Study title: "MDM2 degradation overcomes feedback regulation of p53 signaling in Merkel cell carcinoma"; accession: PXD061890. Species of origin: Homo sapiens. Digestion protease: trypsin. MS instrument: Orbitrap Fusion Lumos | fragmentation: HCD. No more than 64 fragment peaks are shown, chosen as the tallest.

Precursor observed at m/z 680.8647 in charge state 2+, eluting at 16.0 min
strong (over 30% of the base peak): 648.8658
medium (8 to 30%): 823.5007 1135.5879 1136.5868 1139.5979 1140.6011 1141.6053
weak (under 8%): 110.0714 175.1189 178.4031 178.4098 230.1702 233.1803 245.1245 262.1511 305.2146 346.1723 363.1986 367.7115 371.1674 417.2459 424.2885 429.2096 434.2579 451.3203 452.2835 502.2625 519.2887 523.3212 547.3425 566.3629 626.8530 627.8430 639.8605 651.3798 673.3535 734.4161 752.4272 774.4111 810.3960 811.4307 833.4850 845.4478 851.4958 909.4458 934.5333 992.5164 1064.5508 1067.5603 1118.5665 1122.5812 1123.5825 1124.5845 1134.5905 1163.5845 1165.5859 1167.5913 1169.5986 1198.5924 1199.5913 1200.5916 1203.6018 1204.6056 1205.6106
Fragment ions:
m/z 175.1189: y1
m/z 245.1245: y2-NH3
m/z 262.1511: y2
m/z 305.2146: cleaved tag
m/z 346.1723: y3-NH3
m/z 363.1986: y3
m/z 424.2885: a1
m/z 452.2835: b1
m/z 523.3212: b2
m/z 648.8658: precursor-CH4SO²⁺
m/z 651.3798: b3
m/z 734.4161: b4-H2O
m/z 752.4272: b4
m/z 774.4111: y7-CH4SO
m/z 823.5007: a5
m/z 833.4850: b5-H2O
m/z 845.4478: y8-CH4SO
m/z 851.4958: b5
m/z 909.4458: y8
m/z 934.5333: b6-CH4SO
First choice: [TMTpro]-FAQTVM[Oxidation]TSR (prob. 90%)
Elemental formula: C52[13C]7H98N14[15N]2O18S | Monoisotopic mass: 1359.7141 Da | Matched intensity: 48% | Bond coverage: 8 of 8 | Source protein: Interleukin-1 receptor-associated kinase 4 (IRAK4, Q9NWZ3) | Protein positions: 339-347 | Organism: Homo sapiens | Order not fixed by the main ion series: none